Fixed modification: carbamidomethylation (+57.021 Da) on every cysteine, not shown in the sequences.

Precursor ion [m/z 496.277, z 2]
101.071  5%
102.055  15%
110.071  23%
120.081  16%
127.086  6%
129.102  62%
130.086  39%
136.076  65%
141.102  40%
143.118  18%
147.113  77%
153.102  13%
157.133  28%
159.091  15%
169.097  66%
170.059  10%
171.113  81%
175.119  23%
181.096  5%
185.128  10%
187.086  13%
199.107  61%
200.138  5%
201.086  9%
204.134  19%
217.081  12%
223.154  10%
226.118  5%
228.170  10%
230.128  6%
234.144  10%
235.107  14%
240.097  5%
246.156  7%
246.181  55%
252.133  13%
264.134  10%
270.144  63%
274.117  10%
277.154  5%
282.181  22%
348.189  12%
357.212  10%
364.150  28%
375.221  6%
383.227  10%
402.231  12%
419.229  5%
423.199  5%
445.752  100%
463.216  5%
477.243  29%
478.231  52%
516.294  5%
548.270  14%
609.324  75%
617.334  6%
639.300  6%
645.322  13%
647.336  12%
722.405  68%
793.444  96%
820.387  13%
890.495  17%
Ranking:
- TPAIYAEVK (confidence 0.99)
PTMs: none
Calculated mass: 990.5386 Da
Matched intensity: 75%
Backbone bonds with an ion: 7 of 8
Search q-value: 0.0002
Neutral mass: 990.539 Da
Order taken from the database: Y5-A6
Peak labels:
y1 147.11
y2 246.18
y3 375.22
y5 609.32
y6 722.41
y7 793.44
y8 890.50
y8^2 445.75
b2 199.11
b3 270.14
b4 383.23
b6 617.33
y1-H2O 129.10
y1-NH3 130.09
y2-H2O 228.17
y3-H2O 357.21
b2-H2O 181.10
b3-H2O 252.13
a2 171.11
internal-PA-CO 141.10
internal-AI-CO 157.13
internal-PA 169.10
internal-AI 185.13
internal-AE 201.09
internal-YA 235.11
internal-IY 277.15
internal-PAI 282.18
internal-AIY 348.19
internal-YAE 364.15
internal-AIYA 419.23
internal-YAEV 463.22
internal-PAIYAE 645.32
imm E 102.06
imm Y 136.08

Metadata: The proteins were cleaved with trypsin. The instrument in this experiment was Q Exactive HF; ions were fragmented by HCD.